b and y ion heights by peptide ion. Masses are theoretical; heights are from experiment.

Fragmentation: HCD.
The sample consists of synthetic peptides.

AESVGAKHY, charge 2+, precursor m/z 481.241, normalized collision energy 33
201.087 = 86 = b2 | 288.119 = 24 = b3
319.140 = 100 = y2 | 381.201 = 21 = y7++
447.235 = 16 = y3 | 575.294 = 57 = y5
674.362 = 31 = y6 | 761.394 = 75 = y7

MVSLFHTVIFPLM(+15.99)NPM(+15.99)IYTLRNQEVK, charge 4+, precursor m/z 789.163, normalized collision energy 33
147.113 = 65 = y1 | 231.116 = 58 = b2
246.181 = 55 = y2 | 358.183 = 35 = b6++
408.707 = 16 = b7++ | 458.241 = 21 = b8++
503.269 = 18 = y12+++ | 588.318 = 19 = b10++
590.296 = 15 = y14+++ | 617.325 = 14 = y5
660.341 = 64 = y16+++ | 754.401 = 100 = y12++
811.422 = 61 = y13++ | 816.407 = 53 = b7
884.940 = 52 = y14++ | 915.476 = 74 = b8
941.482 = 37 = y15++ | 987.558 = 38 = y8
990.008 = 68 = y16++ | 1028.560 = 97 = b9
1063.542 = 40 = y17++ | 1134.567 = 26 = b19++
1150.621 = 30 = y9 | 1175.628 = 56 = b10
1263.706 = 24 = y10

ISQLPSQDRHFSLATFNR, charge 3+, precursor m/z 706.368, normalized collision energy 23
175.119 = 1 = y1 | 201.123 = 3 = b2
329.182 = 16 = b3 | 442.266 = 10 = b4
581.802 = 3 = b10++ | 608.315 = 2 = y5
624.833 = 5 = y10++ | 655.336 = 5 = b11++
682.347 = 2 = y11++ | 698.852 = 3 = b12++
721.399 = 1 = y6 | 746.376 = 2 = y12++
755.394 = 2 = b13++ | 789.892 = 2 = y13++
790.913 = 3 = b14++ | 808.431 = 5 = y7
838.419 = 100 = y14++ | 894.961 = 15 = y15++
955.500 = 1 = y8 | 958.990 = 9 = y16++
1002.506 = 10 = y17++ | 1162.596 = 1 = b10

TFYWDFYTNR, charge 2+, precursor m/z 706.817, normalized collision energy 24
175.119 = 2 = y1 | 249.123 = 79 = b2
289.162 = 4 = y2 | 390.210 = 14 = y3
412.187 = 32 = b3 | 501.227 = 3 = y7++
553.273 = 21 = y4 | 582.759 = 33 = y8++
598.266 = 6 = b4 | 656.293 = 3 = y9++
700.341 = 31 = y5 | 713.293 = 5 = b5
815.368 = 78 = y6 | 860.361 = 2 = b6
1001.448 = 92 = y7 | 1023.425 = 1 = b7
1164.511 = 100 = y8 | 1311.579 = 1 = y9